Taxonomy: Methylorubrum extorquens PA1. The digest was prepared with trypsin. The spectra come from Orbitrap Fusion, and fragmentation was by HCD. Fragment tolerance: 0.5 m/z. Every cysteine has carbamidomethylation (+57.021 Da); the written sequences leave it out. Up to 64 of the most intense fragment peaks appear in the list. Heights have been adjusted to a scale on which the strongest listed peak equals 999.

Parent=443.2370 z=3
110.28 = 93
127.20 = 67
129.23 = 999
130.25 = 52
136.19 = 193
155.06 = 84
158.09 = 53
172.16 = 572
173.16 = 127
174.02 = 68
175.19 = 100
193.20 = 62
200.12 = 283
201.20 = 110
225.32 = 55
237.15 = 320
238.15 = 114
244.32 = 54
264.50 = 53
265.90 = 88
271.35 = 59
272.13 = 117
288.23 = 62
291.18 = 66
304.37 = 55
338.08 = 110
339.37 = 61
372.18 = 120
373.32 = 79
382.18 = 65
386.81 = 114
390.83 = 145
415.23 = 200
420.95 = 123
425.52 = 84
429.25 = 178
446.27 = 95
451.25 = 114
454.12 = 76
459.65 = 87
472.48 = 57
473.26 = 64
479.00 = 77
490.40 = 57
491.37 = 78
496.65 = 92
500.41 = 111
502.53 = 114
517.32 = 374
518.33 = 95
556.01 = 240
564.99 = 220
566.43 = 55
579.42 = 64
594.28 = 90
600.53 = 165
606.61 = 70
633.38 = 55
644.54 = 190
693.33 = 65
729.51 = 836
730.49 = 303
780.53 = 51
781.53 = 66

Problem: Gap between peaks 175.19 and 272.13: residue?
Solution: The gap equals 96.94 and corresponds to proline (P), which has a residue mass of 97.05.

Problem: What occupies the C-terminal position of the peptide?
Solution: Arginine, R.

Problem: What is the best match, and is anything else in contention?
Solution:
* QAAGPAVSTTTAPR	highly likely

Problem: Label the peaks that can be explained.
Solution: 175.19 y(1), 272.13 y(2), 564.99 y(12)^2, 600.53 y(13)^2, 200.12 b(2), 158.09 y(1)-17, 172.16 a(2)

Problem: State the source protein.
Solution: Uncharacterized protein (KEC54_26485, A0AAX3WE73), residues 171 to 184 (shared; other genes: 1).

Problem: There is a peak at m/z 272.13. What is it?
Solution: m/z 272.13 is due to y(2), that is, the last 2 residues (PR), charge 1+.